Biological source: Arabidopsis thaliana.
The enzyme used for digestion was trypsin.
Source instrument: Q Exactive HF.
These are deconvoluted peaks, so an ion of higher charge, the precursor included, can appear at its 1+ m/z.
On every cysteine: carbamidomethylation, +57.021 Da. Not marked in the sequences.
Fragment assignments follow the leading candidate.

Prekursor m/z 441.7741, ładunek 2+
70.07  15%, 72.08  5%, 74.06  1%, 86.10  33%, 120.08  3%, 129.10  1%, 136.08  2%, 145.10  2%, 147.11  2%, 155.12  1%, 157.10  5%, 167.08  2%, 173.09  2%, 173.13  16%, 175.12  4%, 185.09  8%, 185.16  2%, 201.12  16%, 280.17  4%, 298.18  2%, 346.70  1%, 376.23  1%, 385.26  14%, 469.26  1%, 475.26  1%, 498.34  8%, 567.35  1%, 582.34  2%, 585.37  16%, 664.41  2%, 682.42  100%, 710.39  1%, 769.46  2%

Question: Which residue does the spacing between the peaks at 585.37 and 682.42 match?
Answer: Delta = 97.05; match: proline (P) (residue mass 97.05).

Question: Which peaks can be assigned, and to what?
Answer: y1 175.12, y3 385.26, y4 498.34, y5 585.37, y6 682.42, y7 769.46, b2 201.12, b3 298.18, y6-H2O 664.41, y7-H2O++ 376.23, b3-H2O 280.17, a2 173.13, int. SP-CO 157.10, int. SP-H2O 167.08, int. SP 185.09, imm P 70.07, imm L/I 86.10

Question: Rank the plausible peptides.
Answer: ISPSLPLR
Chance of being right: 0.99

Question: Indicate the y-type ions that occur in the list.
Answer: y1, y3, y4, y5, y6 and y7.

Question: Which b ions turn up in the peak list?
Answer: b2 and b3.